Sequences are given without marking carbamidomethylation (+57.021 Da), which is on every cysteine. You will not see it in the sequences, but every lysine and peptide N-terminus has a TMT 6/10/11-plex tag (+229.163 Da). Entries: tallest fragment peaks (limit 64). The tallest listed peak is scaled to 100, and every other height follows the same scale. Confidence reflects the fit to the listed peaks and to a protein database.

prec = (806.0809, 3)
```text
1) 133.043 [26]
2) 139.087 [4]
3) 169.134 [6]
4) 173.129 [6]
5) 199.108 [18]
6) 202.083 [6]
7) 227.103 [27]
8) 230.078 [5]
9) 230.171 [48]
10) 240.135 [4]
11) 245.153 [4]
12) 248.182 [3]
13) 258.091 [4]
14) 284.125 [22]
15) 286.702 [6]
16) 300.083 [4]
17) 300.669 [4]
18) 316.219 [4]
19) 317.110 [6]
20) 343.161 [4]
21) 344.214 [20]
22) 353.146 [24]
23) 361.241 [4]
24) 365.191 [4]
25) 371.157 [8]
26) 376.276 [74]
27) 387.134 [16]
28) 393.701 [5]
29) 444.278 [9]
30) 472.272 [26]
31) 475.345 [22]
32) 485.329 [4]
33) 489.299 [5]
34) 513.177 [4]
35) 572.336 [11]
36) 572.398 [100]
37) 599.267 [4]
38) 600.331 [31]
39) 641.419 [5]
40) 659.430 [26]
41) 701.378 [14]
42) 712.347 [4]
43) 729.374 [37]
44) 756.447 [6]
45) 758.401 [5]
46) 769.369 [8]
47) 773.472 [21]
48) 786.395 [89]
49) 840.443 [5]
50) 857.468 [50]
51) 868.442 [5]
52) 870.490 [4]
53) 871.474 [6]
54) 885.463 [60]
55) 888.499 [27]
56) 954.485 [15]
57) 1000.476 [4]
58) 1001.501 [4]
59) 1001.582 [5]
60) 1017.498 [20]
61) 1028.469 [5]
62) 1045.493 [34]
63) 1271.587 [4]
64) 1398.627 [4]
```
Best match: NQQEGVCPEGSIDNSPVK, probability 99%
Mods: only the fixed ones | Formula: C95[13C]8H168N26[15N]2O36S | Calculated mass: 2415.2106 Da | Bonds covered: 15 of 17 | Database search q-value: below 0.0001 | Protein match: Serotransferrin (Tf, Q921I1) | Position in protein: 344-361 | Protein's organism: Mus musculus
Explained peaks:
133.043	immonium C(cam)
199.108	internal PE-CO
202.083	internal NS
227.103	internal PE
230.078	internal DN
230.171	tag ion
258.091	internal CP
284.125	internal PEG
286.702	y(3)++
316.219	a(1)+
317.110	internal DNS
343.161	internal IDN
344.214	b(1)+
371.157	internal PEGS
376.276	y(1)+
387.134	internal CPE
444.278	a(2)+
472.272	b(2)+
475.345	y(2)+
572.336	a(3)+
572.398	y(3)+
599.267	internal PEGSID
600.331	b(3)+
641.419	y(4)-H2O+
659.430	y(4)+
701.378	a(4)+
712.347	b(4)-NH3+
729.374	b(4)+
756.447	y(5)-NH3+
758.401	a(5)+
769.369	b(5)-NH3+
773.472	y(5)+
786.395	b(5)+
857.468	a(6)+
868.442	b(6)-NH3+
870.490	y(6)-H2O+
871.474	y(6)-NH3+
885.463	b(6)+
888.499	y(6)+
1001.582	y(7)+
1017.498	a(7)+
1028.469	b(7)-NH3+
1045.493	b(7)+
1271.587	b(9)+
1398.627	b(11)-NH3+

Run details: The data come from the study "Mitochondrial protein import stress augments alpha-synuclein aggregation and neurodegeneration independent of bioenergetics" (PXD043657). Taxonomy: Mus musculus. Sample details: material: spinal cord, Triton X-100 insoluble fraction; extract: 0.5% Triton X-100 insoluble fraction. Proteolytic enzyme: trypsin. Instrument for these spectra: Orbitrap Fusion Lumos.